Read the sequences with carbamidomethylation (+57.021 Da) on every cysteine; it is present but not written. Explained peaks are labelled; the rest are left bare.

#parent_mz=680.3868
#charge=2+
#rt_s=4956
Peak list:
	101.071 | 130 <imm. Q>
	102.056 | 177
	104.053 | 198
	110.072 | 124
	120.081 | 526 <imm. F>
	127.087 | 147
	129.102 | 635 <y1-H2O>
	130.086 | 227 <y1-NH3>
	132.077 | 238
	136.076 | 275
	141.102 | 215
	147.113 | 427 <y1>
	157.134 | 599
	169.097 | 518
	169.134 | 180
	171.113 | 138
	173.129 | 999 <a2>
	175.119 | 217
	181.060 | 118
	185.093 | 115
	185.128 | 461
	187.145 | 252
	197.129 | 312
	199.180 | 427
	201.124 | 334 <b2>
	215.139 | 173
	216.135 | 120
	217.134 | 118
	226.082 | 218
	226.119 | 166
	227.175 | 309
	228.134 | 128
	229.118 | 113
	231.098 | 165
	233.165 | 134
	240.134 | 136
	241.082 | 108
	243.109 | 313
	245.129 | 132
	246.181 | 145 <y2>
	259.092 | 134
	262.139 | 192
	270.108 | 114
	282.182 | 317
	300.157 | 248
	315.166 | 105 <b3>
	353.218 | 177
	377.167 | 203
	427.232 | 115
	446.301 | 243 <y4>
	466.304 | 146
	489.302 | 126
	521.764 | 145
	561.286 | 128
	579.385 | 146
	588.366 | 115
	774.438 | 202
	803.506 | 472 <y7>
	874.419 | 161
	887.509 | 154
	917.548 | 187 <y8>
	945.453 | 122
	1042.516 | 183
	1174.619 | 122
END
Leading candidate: SLNQNPFISLVK - 99%
PTMs: none
Monoisotopic mass: 1358.7558 Da
Precursor error: +2.4 ppm
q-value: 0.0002
Protein: Large ribosomal subunit protein uL23c (rpl23, G9FI65)
Protein positions: 2-13
Species: Phaeocystis antarctica
Neutral mass: 1358.759 Da

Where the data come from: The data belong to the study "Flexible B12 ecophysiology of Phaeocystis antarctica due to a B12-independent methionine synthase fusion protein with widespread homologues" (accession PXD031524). Source species: Phaeocystis antarctica. Enzyme used for proteolysis: trypsin. Run on Q Exactive.